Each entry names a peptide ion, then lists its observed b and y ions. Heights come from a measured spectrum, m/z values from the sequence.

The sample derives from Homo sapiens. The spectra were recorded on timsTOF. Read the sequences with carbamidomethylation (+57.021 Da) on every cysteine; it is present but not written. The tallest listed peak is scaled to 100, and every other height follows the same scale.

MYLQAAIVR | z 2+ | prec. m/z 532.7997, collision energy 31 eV
295.111 / 55 = b2
387.271 / 98 = y3
458.309 / 60 = y4
529.346 / 30 = y5
657.404 / 100 = y6
770.488 / 91 = y7
933.552 / 38 = y8

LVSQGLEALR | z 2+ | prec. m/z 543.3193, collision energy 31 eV
359.240 / 57 = y3
488.283 / 18 = y4
601.367 / 54 = y5
658.388 / 100 = y6
786.447 / 98 = y7
798.436 / 47 = b8
873.479 / 82 = y8
972.547 / 30 = y9

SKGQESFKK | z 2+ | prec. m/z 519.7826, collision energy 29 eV
275.208 / 56 = y2
422.276 / 33 = y3
617.289 / 26 = b6
638.351 / 35 = y5
764.357 / 32 = b7
766.409 / 26 = y6
823.431 / 100 = y7
892.452 / 37 = b8